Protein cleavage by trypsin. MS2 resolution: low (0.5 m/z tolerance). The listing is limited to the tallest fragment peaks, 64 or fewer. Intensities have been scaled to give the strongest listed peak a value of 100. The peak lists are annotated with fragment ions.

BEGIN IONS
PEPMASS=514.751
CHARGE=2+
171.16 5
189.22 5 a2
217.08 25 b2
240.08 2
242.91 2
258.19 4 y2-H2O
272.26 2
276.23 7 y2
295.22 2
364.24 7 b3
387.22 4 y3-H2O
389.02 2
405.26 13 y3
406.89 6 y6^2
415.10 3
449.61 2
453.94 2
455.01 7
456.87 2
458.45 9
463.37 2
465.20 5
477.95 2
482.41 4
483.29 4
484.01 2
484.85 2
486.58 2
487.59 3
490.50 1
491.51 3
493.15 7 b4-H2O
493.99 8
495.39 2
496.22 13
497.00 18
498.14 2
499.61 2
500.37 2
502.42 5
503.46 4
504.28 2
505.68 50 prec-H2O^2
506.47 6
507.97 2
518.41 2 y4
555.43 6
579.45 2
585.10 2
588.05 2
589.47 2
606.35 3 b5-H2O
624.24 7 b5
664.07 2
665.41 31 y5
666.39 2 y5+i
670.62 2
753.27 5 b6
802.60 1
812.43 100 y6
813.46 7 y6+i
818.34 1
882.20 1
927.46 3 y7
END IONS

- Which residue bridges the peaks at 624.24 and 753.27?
  The gap equals 129.03 and corresponds to glutamate (E), which has a residue mass of 129.04.

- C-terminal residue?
  The residue is lysine (K).

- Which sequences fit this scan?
  TDFFIEEK
Conf.: 0.99
Alternatives: nothing close

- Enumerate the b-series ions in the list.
  b2, b3, b5 and b6.

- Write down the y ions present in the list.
  y2, y3, y4, y5, y6 and y7.

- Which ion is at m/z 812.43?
  The ion y6 gives the peak at m/z 812.43; it corresponds to the last 6 residues (FFIEEK), charge 1+.

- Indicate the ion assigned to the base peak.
  Ion y6 is the peak at m/z 812.43: the last 6 residues (FFIEEK), charge 1+.